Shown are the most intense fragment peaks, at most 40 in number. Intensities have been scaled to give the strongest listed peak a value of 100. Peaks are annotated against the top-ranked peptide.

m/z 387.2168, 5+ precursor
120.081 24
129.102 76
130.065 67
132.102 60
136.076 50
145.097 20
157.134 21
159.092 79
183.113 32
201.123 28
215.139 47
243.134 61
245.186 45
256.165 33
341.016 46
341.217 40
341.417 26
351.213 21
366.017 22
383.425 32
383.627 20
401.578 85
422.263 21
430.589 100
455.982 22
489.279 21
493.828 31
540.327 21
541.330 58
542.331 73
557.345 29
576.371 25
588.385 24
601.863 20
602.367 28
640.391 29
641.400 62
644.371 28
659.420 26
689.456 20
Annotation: 430.59 -> y12 3+; 401.58 -> y11 3+; 159.09 -> imm W; 243.13 -> b2; 215.14 -> a2; 256.17 -> int AAL; 493.83 -> y9 2+; 602.37 -> y11 2+ iso1; 659.42 -> y6; 588.39 -> y5; 601.86 -> y11 2+
First choice: LEVDWSSEKAKAALKRT
Match confidence: fairly high, 90%
Mods: none; Molecular formula: C85H142N24O27; Theoretical neutral mass: 1931.0476 Da; Matched intensity: 34%; Bond coverage: 6 of 16; Observed mass: 1931.048 Da

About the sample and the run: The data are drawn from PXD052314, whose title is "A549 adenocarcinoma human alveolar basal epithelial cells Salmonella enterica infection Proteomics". The study's record names Escherichia coli and Homo sapiens. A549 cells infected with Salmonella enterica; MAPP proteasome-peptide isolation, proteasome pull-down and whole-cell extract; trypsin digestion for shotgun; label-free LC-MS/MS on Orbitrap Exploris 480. Conditions of this sample: strain: A549; material: cells. No enzymatic digestion preceded the measurement of these peptides. For these measurements the instrument was Orbitrap Exploris 480 and fragmentation was done by HCD.